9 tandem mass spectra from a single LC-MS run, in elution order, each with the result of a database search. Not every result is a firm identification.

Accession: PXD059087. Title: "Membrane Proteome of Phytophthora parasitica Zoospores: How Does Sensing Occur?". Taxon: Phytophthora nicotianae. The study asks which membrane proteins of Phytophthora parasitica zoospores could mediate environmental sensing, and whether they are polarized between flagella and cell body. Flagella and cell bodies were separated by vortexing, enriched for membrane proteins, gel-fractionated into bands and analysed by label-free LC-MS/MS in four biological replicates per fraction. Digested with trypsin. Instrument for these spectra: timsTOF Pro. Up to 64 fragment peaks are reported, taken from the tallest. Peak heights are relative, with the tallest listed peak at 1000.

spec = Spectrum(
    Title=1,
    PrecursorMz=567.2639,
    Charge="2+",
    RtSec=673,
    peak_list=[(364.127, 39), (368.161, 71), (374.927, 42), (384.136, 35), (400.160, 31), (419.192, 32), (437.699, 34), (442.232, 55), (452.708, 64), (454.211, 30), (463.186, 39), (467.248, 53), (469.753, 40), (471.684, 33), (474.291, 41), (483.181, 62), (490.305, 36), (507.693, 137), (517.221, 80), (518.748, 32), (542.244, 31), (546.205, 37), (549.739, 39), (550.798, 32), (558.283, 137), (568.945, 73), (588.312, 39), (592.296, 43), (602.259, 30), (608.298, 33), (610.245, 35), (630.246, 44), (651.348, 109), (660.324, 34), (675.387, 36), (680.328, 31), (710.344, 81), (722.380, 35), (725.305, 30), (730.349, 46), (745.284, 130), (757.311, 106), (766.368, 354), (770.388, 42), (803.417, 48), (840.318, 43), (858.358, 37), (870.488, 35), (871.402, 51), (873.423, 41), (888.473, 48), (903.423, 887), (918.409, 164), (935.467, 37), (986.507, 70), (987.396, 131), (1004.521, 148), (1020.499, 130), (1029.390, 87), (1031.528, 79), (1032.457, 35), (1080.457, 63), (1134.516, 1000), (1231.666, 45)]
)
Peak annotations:
- 766.368: y6
- 903.423: y7 +H
- 1032.457: y8 +E
- 368.161: b3 +TEH
- 483.181: b4 +D
- 630.246: b5 +F
- 745.284: b6 +N(+0.98)
- 858.358: b7 +L
- 987.396: b8 +E
- 400.160: HDF internal
Likeliest peptide: TEHDFN(+0.98)LEK
Match confidence: 99%
Monoisotopic mass: 1132.5037 Da; Mass error: +8.4 ppm; Bond coverage: 8 of 8

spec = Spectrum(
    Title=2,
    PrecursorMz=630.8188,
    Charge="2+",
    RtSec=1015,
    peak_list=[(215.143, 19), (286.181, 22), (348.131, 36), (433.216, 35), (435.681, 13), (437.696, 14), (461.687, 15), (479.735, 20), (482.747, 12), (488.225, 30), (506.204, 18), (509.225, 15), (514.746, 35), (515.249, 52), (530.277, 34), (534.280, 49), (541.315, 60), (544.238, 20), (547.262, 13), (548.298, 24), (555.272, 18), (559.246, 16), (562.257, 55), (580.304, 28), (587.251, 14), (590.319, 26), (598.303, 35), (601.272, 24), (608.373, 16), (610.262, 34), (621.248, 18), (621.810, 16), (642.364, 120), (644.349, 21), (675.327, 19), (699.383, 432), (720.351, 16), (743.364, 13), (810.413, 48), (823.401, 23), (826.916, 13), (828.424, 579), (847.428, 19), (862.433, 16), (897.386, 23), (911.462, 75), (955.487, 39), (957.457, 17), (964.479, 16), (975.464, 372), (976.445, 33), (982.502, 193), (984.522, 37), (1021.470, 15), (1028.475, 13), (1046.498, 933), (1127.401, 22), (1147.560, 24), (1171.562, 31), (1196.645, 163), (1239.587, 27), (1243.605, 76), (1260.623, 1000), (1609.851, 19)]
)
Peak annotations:
- 541.315: y5
- 642.364: y6 +T
- 699.383: y7 +G
- 828.424: y8 +E
- 975.464: y9 +M(+15.99)
- 488.225: y9^2+
- 1046.498: y10 +A
- 580.304: y11^2+ +I
- 215.143: b2 +TI
- 286.181: b3 +A
- 433.216: b4 +M(+15.99)
- 562.257: b5 +E
- 810.413: y8-18
- 911.462: y9-64
- 957.457: y9-18
- 982.502: y10-64
- 1028.475: y10-18
- 514.746: y10-18^2+
- 515.249: y10-17^2+
- 548.298: y11-64^2+
- 544.238: b5-18
- 601.272: b6-18
- 621.810: prec-18^2+
Likeliest peptide: TIAM(+15.99)EGTD(-18.01)GLVR
Match confidence: 80%

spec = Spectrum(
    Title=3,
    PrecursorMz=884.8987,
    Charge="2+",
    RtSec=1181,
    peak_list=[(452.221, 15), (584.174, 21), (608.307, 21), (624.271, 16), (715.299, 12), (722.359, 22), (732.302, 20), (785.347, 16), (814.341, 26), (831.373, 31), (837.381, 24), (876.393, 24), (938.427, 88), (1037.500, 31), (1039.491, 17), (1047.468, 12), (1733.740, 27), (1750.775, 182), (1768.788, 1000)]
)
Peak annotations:
- 452.221: y4
- 608.307: y6 +GV
- 722.359: y7 +N
- 837.381: y8 +D
- 938.427: y9 +T
- 1037.500: y10 +V
- 785.347: y15^2+
- 732.302: b7
- 831.373: b8 +V
- 814.341: b8-17
- 876.393: prec-17^2+
- 1768.788: prec
Likeliest peptide: QADGSC(+57.02)LVTDNGVSSMK
Match confidence: 90%
Monoisotopic mass: 1767.7767 Da; Mass error: +3.4 ppm; Bond coverage: 7 of 16

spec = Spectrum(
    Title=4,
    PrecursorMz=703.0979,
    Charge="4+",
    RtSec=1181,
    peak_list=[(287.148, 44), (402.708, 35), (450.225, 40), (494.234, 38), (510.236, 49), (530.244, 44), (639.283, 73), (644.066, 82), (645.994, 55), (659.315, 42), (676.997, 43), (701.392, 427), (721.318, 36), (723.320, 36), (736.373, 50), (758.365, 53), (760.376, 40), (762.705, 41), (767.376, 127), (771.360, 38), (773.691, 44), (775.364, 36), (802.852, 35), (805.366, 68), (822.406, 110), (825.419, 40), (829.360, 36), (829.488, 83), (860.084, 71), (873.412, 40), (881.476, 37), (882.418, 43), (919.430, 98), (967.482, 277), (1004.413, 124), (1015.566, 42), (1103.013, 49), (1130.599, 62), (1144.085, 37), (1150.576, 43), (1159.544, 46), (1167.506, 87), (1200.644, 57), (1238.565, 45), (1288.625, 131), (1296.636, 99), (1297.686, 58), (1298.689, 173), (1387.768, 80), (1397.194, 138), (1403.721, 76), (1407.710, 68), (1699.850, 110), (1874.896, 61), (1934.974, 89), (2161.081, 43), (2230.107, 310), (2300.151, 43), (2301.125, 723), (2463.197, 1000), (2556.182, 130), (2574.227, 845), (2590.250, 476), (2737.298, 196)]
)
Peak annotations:
- 701.392: y7
- 829.488: y8 +K
- 1015.566: y9 +W
- 1200.644: y11 +AN
- 1297.686: y12 +P
- 736.373: y13^2+ +C(+71.04)
- 1699.850: y15 +EV
- 967.482: y17^2+ +PH
- 2300.151: y21
- 1150.576: y21^2+
- 767.376: y21^3+
- 2463.197: y22 +Y
- 510.236: b4
- 805.366: b14^2+
- 2574.227: y23-17
- 721.318: b7-18
Likeliest peptide: AFQYAASHPHEVC(+71.04)PANWKPGGETIK
Match confidence: 40%

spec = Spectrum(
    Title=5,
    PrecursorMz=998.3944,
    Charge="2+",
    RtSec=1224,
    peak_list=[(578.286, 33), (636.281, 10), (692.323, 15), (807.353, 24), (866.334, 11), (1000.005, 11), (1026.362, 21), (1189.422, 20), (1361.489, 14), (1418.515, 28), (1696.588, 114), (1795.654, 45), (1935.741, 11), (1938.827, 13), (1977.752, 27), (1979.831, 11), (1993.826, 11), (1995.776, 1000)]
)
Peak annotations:
- 636.281: y5
- 866.334: y7 +DD
- 1026.362: y8 +C(+57.02)
- 1189.422: y9 +Y
- 1361.489: y11 +GD
- 1418.515: y12 +G
- 1696.588: y14 +YD
- 1795.654: y15 +V
- 578.286: b5
- 692.323: b7 +GG
- 807.353: b8 +D
- 1995.776: prec
Likeliest peptide: SLVYDGGDYC(+57.02)DDE(+14.02)C(+57.02)SAR
Match confidence: 75%
Runners-up: SLVYDGGDYC(+57.02)DDEC(+57.02)SAR(+14.02) [10%]
The doubt is over which residue is modified.

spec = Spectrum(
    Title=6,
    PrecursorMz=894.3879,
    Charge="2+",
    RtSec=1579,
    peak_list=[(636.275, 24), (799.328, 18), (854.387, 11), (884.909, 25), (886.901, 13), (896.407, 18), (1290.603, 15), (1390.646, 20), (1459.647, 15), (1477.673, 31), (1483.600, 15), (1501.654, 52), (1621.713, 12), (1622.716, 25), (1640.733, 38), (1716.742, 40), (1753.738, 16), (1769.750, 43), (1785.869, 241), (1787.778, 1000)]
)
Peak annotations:
- 636.275: y5
- 799.328: y6 +Y
- 1716.742: y14
- 1390.646: b12
- 1477.673: b13 +S
- 1640.733: b14 +Y
- 1459.647: b13-18
- 1622.716: b14-18
Likeliest peptide: APYSVDENLYHTSYE
Match confidence: 90%
Monoisotopic mass: 1786.7686 Da; Mass error: -4.1 ppm; Bond coverage: 6 of 14

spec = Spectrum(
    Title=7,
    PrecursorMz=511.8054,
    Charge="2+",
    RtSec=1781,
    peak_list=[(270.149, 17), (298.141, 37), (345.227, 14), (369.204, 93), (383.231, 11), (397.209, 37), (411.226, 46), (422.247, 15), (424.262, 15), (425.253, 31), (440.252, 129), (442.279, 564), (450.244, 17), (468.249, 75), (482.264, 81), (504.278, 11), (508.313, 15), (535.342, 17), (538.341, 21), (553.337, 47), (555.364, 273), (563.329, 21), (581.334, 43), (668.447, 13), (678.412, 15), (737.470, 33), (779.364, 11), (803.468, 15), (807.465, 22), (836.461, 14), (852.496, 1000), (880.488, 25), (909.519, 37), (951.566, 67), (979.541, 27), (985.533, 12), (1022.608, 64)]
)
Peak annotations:
- 345.227: y3 +IGR
- 442.279: y4 +P
- 555.364: y5 +I
- 668.447: y6 +L
- 737.470: y7 +S(-18.01)
- 852.496: y8 +D
- 951.566: y9 +V
- 468.249: b5
- 581.334: b6 +I
- 425.253: y4-17
- 538.341: y5-17
- 440.252: a5
- 553.337: a6
- 1022.608: prec
- 298.141: DS(-18.01)L internal
- 397.209: VDS(-18.01)L internal
- 411.226: DS(-18.01)LI internal
Likeliest peptide: AVDS(-18.01)LIPIGR
Match confidence: 55%
Runners-up: AVD(-18.01)SLIPIGR [35%]
The doubt is over which residue is modified.
From protein: ATP synthase subunit alpha (atp1, A0A222AK68)

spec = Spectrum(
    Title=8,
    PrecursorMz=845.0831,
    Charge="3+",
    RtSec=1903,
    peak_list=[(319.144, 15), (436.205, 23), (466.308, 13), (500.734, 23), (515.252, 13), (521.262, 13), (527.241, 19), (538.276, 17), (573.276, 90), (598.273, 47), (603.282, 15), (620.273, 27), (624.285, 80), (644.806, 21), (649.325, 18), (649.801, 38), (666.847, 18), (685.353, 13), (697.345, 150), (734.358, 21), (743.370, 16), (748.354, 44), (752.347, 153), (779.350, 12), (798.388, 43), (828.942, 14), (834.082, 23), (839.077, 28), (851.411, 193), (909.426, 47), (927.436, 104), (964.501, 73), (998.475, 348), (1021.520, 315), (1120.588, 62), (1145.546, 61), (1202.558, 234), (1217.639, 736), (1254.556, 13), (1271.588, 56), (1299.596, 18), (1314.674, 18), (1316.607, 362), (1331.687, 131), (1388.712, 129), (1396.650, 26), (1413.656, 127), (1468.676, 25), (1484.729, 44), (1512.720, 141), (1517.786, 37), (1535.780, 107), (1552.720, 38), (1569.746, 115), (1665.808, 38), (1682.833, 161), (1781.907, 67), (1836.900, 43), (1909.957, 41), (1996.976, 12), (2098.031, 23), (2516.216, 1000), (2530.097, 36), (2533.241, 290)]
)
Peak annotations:
- 436.205: y4
- 624.285: y6 +ST
- 752.347: y7 +Q
- 851.411: y8 +V
- 964.501: y9 +I
- 1021.520: y10 +G
- 1120.588: y11 +V
- 1217.639: y12 +P
- 1331.687: y13 +N
- 1388.712: y14 +G
- 1535.780: y15 +F
- 1836.900: y18 +TEA
- 527.241: b4
- 598.273: b5 +A
- 697.345: b6 +V
- 798.388: b7 +T
- 927.436: b8 +E
- 998.475: b9 +A
- 1145.546: b10 +F
- 573.276: b10^2+
- 1202.558: b11 +G
- 1316.607: b12 +N
- 1413.656: b13 +P
- 1512.720: b14 +V
- 1569.746: b15 +G
- 1682.833: b16 +I
- 1781.907: b17 +V
- 1909.957: b18 +Q
- 1996.976: b19 +S
- 2098.031: b20 +T
- 1314.674: y13-17
- 1517.786: y15-18
- 909.426: b8-18
- 1299.596: b12-17
- 649.801: b12-18^2+
- 1396.650: b13-17
- 748.354: b14-17^2+
- 1552.720: b15-17
- 1665.808: b16-17
- 1484.729: a14
- 839.077: prec-18^3+
- 2533.241: prec
Likeliest peptide: HQNFAVTEAFGNPVGIVQSTSSDK
Match confidence: 99%
Monoisotopic mass: 2532.2245 Da; Mass error: +1.2 ppm; Bond coverage: 17 of 23

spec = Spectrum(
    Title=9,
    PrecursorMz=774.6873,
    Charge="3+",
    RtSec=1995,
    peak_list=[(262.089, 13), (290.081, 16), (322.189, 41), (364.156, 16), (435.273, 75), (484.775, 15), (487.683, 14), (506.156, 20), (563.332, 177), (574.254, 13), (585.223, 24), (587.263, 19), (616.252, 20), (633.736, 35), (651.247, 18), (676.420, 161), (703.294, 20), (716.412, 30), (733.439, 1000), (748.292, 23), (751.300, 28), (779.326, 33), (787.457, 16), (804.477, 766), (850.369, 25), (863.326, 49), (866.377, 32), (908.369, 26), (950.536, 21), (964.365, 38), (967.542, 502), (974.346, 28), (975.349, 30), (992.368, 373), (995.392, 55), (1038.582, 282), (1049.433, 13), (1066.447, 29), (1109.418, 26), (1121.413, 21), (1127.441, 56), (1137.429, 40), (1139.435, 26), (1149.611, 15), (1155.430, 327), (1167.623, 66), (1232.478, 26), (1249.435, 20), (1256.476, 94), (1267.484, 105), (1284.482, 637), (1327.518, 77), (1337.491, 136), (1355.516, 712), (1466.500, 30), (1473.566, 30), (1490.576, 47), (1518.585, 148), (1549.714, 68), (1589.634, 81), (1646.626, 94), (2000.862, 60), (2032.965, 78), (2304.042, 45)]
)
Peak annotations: -
Likeliest peptide: unknown